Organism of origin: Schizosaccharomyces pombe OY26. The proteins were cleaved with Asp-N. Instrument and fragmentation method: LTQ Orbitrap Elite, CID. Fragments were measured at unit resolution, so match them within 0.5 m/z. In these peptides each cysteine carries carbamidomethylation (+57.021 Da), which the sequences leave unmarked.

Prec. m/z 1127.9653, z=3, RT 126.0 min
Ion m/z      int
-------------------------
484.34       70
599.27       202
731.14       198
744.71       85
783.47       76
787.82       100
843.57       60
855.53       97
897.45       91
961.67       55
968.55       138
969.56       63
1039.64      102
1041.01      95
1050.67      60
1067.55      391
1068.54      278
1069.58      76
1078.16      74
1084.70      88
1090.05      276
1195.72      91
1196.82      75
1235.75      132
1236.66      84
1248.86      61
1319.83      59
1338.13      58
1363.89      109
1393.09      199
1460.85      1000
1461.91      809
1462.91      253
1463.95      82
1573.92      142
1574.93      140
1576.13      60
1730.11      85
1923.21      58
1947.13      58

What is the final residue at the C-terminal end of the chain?
Glycine (G).

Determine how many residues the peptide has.
It has 34 residues.

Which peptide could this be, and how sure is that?
DRIVDALNAVKAAVSEGVLPGAGTSFVKASLRLG 0.99

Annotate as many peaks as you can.
y7 (744.71), y8 (843.57), y12 (1235.75), y14 (1363.89), y15 (1460.85), y15^2 (731.14), y16 (1573.92), y16^2 (787.82), y18 (1730.11), y33^3 (1090.05), b4 (484.34), b5 (599.27), b7 (783.47), b8 (897.45), b9 (968.55), b10 (1067.55), b11 (1195.72), b17^2 (855.53), b19^2 (961.67), b10-NH3 (1050.67), b12-H2O (1248.86), a10 (1039.64), b9 isotope (969.56), b10 isotope (1068.54), y12 isotope (1236.66), y15 isotope (1461.91), y16 isotope (1574.93)

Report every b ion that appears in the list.
b4, b5, b7, b8, b9, b10, b11, b17 and b19.

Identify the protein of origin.
Heat shock protein 60, mitochondrial (hsp60, Q09864), residues 426 to 459.

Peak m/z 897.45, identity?
m/z 897.45 is b8: the first 8 residues (DRIVDALN), charge 1+.

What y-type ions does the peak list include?
y7, y8, y12, y14, y15, y16, y18 and y33.